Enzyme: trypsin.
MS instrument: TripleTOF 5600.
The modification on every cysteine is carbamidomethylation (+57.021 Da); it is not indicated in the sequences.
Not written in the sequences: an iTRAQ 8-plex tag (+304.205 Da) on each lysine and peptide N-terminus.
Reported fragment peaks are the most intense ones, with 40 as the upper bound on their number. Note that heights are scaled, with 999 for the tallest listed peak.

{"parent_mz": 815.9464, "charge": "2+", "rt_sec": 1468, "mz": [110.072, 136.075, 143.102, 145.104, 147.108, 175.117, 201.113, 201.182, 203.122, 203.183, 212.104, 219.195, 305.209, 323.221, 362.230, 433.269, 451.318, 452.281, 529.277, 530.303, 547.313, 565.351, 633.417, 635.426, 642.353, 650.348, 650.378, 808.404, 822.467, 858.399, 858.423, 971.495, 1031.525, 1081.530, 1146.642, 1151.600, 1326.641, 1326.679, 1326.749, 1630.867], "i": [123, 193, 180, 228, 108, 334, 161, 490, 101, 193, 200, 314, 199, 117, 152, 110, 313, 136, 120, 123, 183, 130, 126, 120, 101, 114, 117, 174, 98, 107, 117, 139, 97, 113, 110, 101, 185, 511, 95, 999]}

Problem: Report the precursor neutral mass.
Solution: M = (m/z − 1.00728) × 2 = 1629.878 Da.

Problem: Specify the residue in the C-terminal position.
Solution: The residue is arginine (R).

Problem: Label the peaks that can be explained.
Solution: y1 175.117, y8 858.399, y9 971.495, b1 362.230, b2 433.269, b3 547.313, parent 1630.867, immonium Y 136.075, intact tag 305.209

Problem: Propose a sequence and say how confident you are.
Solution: GANLLGYAYGTAR (0.99)

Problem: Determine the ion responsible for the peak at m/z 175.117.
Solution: m/z 175.117 = y1; the last residue (R), charge 1+.

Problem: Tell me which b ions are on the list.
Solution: b1, b2 and b3.

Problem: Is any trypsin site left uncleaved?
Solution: None were missed.

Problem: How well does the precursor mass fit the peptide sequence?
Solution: Calc. m/z 815.9464, error +0.1 ppm.